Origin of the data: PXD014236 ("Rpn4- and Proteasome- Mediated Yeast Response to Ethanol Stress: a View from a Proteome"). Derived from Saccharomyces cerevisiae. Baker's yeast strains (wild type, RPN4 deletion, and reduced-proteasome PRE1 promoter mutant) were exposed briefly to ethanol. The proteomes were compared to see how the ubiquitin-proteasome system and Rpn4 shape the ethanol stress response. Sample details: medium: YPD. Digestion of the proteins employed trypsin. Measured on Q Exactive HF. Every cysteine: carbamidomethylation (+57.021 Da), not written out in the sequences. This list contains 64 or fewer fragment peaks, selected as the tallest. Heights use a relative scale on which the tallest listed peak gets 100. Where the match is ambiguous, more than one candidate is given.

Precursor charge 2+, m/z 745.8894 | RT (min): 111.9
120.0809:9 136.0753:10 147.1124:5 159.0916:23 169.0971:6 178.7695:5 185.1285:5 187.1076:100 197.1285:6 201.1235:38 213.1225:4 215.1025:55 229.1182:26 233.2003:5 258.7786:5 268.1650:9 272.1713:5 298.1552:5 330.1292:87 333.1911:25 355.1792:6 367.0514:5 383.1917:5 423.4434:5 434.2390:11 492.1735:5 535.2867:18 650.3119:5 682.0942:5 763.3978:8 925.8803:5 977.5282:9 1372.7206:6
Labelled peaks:
y(1): 147.1124
imm(W): 159.0916
LA internal: 185.1285
a(2): 187.1076
DL-28 internal: 201.1235
b(2): 215.1025
DL internal: 229.1182
b(3): 330.1292
y(2): 333.1911
y(3): 434.2390
y(4): 535.2867
y(5): 650.3119
y(6): 763.3978
y(8): 977.5282
Interpretation: DVDLATLIDTTWK
Confidence: very high, 99%
Mods: none | Calculated monoisotopic mass: 1489.7664 Da | Error: -1.5 ppm | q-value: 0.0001 | Protein match: Deoxyribonuclease Tat-D (YBL055C, P34220) | Protein positions: 398-410 | Neutral mass: 1489.764 Da | Order not fixed by the main ion series: D1-V2, L4-A5, T6-L7